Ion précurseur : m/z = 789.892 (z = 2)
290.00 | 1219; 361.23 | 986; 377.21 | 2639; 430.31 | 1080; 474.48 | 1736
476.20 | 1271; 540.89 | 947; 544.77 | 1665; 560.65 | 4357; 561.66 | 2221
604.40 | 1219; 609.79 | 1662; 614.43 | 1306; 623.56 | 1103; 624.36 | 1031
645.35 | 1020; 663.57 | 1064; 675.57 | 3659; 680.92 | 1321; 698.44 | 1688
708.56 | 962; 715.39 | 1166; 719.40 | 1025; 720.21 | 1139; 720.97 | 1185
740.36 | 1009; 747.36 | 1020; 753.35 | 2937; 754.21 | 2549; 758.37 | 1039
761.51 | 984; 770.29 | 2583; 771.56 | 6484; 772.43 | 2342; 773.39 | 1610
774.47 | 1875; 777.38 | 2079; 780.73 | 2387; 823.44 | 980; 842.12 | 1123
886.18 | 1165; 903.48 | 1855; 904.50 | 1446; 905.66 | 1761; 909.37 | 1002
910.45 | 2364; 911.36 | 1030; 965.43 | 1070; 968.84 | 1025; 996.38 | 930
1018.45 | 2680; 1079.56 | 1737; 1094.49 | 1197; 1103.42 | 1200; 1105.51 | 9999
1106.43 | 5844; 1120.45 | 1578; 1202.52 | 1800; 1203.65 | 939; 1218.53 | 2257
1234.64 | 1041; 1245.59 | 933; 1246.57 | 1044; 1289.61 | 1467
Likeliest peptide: FAAALSDIDAQVSDR
Estimated confidence: 0.99
Other contenders: nothing close
PTMs: none
Bonds covered: 10 of 14
Source protein: Lipoxygenase (KP509_38G012900, A0A8T2Q1X5)
Position in protein: 842-856
Measured neutral mass: 1577.769 Da
Fragment annotation:
- 290.00: y2+ or b3+
- 361.23: b4+
- 377.21: y3+
- 474.48: b5+
- 476.20: y4+
- 604.40: y5+
- 609.79: y11++
- 645.35: y12++
- 675.57: y6+
- 680.92: y13++
- 771.56: b8-H2O+
- 772.43: b8-H2O+ isotope
- 903.48: y8+
- 1018.45: y9+
- 1103.42: b11+
- 1105.51: y10+
- 1106.43: y10+ isotope
- 1202.52: b12+
- 1203.65: b12+ isotope
- 1218.53: y11+
- 1289.61: y12+ or b13+

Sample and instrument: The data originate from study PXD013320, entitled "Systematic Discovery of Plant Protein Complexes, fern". Material from Ceratopteris richardii was analysed. Peptides were generated by digestion with trypsin. The instrument was Orbitrap Fusion. Expect fragment mass errors of up to 0.5 m/z.